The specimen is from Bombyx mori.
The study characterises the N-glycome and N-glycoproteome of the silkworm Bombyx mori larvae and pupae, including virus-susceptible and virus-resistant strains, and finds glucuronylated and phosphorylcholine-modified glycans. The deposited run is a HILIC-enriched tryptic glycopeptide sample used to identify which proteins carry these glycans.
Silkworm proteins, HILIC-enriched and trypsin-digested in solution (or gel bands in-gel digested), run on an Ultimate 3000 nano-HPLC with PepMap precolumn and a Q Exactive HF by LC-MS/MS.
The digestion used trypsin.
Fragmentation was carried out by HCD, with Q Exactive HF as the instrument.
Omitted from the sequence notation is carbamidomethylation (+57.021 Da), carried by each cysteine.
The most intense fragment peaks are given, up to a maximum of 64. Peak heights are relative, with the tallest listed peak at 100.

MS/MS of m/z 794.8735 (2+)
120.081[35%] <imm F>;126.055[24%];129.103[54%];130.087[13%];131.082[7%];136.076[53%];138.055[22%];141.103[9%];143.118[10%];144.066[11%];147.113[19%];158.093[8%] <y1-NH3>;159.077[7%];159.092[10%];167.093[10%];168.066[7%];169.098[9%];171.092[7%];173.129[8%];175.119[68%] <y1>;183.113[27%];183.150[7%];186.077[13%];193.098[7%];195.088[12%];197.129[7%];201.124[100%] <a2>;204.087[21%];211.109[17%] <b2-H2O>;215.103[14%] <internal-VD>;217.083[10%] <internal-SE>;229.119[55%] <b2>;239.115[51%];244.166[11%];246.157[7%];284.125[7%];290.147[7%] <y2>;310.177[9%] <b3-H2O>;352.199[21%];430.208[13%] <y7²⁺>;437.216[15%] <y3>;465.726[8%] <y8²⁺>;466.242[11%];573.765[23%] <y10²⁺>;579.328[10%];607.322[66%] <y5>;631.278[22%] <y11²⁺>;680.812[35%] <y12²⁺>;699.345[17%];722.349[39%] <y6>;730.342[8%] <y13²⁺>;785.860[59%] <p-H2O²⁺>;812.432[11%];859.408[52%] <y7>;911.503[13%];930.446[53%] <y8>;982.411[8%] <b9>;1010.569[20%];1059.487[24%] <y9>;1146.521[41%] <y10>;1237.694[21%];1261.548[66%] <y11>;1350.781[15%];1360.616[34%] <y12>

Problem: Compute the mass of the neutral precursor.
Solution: 1587.732 Da = 2 × (m/z − 1.00728).

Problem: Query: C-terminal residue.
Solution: R = arginine.

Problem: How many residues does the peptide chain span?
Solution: The peptide has 14 residues.

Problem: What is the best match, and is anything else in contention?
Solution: EVVDSEAHDGIFDR (near certain, 99%)

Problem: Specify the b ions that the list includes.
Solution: b2 and b9.

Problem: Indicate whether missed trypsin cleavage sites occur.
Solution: No, none.

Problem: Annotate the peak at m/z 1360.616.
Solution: m/z 1360.616 is due to y12, that is, the last 12 residues (VDSEAHDGIFDR), charge 1+.

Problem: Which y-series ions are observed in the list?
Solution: y1, y2, y3, y5, y6, y7, y8, y9, y10, y11, y12 and y13.